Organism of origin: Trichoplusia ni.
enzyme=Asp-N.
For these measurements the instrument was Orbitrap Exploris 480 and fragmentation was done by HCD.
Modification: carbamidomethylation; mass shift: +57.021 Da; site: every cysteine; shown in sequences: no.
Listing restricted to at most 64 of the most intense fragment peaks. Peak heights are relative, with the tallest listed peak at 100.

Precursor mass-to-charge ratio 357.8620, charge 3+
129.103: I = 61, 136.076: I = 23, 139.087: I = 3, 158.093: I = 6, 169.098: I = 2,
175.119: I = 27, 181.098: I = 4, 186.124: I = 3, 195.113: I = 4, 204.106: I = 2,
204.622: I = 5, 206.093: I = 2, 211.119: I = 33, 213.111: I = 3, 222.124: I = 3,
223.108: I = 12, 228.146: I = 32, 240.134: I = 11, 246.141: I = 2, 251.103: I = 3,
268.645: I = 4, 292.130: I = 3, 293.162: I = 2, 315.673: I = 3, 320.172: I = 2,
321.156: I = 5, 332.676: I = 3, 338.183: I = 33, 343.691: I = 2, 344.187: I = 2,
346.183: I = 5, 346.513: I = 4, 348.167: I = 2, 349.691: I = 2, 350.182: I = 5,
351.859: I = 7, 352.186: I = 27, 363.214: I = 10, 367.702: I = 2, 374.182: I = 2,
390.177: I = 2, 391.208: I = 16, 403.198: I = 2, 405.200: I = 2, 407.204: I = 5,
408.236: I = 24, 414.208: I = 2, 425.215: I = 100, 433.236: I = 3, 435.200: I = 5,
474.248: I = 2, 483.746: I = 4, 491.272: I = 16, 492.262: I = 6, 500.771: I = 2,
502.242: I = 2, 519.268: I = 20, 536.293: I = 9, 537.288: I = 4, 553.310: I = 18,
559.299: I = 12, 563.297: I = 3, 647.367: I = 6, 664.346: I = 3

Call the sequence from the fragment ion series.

The precursor appears at m/z 357.8620 with charge 3+; its neutral mass is 1070.564 Da.

y ladder from the C-terminus, baseline water + proton = 19.018:
y1 175.119: +156.101 = R
y2 338.183: +163.064 = Y
y3 425.215: +87.032 = S
y4 553.310: +128.095 = K
Delta mass, final y ion to intact peptide (MH+): 518.26 = residues not identified by this step

From a start of one proton (1.007), the b ions read from the N-terminal end:
b2 228.146: +227.139 = maybe A + R, or L/I + N, or Q + V; order not shown
b3 391.208: +163.062 = Y
b4 519.268: +128.060 = Q
b5 647.367: +128.099 = K
Gap between the last b ion and the whole peptide (MH+, less water): 406.19 = residues not identified by this step

That gives <gap 227.139>YQKSYR; these steps do not settle the rest.

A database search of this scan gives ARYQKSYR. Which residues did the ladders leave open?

227.139 = AR (calculated 227.138)
Peptide mass: 1070.562 Da (calculated).

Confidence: 0.99
Peak annotations:
136.076 immonium Y
158.093 y1-NH3+
175.119 y1+
204.106 y3-H2O++
211.119 b2-NH3+
213.111 y3++
223.108 int. SY-CO
228.146 b2+
251.103 int. SY
268.645 y4-NH3++
292.130 int. YQ
315.673 b5-NH3++
320.172 y2-H2O+
321.156 y2-NH3+
332.676 y5-NH3++
338.183 y2+
351.859 p-H2O+++
352.186 p-NH3+++
363.214 a3+
367.702 b6++
374.182 b3-NH3+
391.208 b3+
407.204 y3-H2O+
414.208 y6-NH3++
425.215 y3+
491.272 a4+
492.262 y7-NH3++
500.771 y7++
502.242 b4-NH3+
519.268 b4+
553.310 y4+
647.367 b5+
664.346 y5-NH3+